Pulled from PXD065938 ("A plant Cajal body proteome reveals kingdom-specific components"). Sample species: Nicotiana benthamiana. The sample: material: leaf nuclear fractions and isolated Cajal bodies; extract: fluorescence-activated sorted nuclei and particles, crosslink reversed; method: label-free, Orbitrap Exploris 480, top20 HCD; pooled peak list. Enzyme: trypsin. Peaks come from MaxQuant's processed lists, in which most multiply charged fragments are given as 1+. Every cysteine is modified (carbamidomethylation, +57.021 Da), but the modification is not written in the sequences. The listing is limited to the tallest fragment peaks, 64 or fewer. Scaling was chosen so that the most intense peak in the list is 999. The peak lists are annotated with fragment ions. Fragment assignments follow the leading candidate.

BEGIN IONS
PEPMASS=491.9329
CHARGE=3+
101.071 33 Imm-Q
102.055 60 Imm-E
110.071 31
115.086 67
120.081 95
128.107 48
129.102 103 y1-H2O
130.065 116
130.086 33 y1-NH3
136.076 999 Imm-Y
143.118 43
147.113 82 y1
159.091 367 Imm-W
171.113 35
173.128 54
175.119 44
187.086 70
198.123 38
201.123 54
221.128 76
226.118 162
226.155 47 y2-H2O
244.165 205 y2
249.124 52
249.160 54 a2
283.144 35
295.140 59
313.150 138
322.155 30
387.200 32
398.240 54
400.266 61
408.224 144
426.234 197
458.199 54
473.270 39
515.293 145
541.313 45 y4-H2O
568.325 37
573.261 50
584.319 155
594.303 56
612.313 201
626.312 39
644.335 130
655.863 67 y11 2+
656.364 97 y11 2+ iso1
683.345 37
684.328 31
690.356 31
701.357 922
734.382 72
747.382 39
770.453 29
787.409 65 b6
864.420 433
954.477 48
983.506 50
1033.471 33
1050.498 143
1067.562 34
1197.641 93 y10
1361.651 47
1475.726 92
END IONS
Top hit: YLRPQEAGW[Oxidation]IPK (possible, 40%)